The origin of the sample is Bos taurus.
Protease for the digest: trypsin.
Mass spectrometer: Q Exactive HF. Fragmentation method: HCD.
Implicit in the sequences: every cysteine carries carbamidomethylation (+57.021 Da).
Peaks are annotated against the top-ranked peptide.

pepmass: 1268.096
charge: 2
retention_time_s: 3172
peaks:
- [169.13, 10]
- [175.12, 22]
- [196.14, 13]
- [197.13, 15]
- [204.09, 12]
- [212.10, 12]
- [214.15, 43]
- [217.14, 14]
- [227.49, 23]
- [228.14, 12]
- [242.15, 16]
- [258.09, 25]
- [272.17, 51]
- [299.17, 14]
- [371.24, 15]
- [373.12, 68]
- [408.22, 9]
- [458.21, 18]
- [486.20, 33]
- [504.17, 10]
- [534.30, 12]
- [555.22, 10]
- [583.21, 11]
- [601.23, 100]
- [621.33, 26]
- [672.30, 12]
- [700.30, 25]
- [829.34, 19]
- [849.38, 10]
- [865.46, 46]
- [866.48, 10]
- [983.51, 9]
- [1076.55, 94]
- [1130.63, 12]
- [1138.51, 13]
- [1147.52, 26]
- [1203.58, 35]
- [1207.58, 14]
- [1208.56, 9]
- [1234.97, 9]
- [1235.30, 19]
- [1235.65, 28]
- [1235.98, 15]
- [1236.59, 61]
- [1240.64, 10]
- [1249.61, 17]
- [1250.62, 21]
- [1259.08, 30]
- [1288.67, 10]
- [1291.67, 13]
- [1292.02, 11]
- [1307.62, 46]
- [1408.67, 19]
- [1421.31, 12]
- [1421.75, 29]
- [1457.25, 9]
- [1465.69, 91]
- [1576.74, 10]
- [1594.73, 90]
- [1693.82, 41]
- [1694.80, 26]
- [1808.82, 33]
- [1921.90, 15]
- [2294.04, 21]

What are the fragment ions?
y1+ +R at 175.12, y2+ +P at 272.17, y3+ +V at 371.24, y4+ +Y at 534.30, y5+ +S at 621.33, y7+ +PF at 865.46, y9+ +PN at 1076.55, y10+ +C at 1236.59, y11+ +A at 1307.62, y12+ +T at 1408.67, y13+ +G at 1465.69, y14+ +E at 1594.73, y15+ +V at 1693.82, y16+ +D at 1808.82, y17+ +L at 1921.90, y20+ +PCD at 2294.04, y20++ at 1147.52, b2+ +QI at 242.15, y14-H2O+ at 1576.74, y20-H2O++ at 1138.51, a2+ at 214.15, precursor-H2O++ at 1259.08, int. VP-CO at 169.13, int. VP at 197.13, int. PN at 212.10, int. PC at 258.09, int. PCD at 373.12, int. IPCD at 486.20, int. CDLD at 504.17, int. PCDLD at 601.23, int. PCDLDV at 700.30

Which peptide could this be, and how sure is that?
QIPCDLDVEGTACPNPFSYVPR
Reliability: probable, 90%

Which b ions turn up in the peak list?
b2.

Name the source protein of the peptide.
UDP-glucuronosyltransferase (UGT1A6, F6RHS8), residues 174 to 195.

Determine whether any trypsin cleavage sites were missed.
No, none.

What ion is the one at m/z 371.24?
m/z 371.24, ion y3+, the last 3 residues (VPR), charge 1+.